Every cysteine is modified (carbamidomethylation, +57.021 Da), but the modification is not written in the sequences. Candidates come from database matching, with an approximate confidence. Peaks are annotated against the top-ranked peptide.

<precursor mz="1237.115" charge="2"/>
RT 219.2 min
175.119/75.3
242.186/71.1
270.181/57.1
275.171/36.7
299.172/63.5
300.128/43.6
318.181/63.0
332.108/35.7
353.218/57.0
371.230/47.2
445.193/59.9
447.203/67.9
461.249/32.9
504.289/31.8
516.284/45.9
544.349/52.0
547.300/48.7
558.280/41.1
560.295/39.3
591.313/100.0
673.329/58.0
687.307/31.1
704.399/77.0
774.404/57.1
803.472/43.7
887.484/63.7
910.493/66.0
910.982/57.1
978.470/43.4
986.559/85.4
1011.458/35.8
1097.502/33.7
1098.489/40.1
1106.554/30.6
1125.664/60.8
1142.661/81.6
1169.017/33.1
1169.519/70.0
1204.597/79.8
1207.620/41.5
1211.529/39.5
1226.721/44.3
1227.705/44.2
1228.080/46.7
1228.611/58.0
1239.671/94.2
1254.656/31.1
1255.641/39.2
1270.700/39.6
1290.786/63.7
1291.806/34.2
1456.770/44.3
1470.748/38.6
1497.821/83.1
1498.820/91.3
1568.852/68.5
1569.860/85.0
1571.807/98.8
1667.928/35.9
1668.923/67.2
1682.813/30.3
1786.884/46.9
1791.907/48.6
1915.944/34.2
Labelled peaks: 1571.81 y(14), 986.56 y(9), 1142.66 y(11), 242.19 y(2)-H2O, 887.48 y(8), 445.19 b(4), 1228.61 precursor-NH3++, 774.40 y(7), 1786.88 y(16), 1228.08 precursor-H2O++, 1456.77 y(13), 558.28 b(5), 1270.70 y(12), 332.11 b(3), 1915.94 y(17), 687.31 b(6), 1682.81 b(15)-NH3
ID: DSELLESQDWQGVVIDEAQAIK - 0.99
PTMs: none | Molecular formula: C107H169N27O40 | Intensity explained: 27% | Bonds covered: 11 of 21 | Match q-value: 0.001 | Order not shown by the fragments: D1-E3, S7-Q8, G12-V13, D16-K22

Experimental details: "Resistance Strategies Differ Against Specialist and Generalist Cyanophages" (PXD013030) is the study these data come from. Proteins were cut into peptides with trypsin. These are HCD spectra acquired on Q Exactive.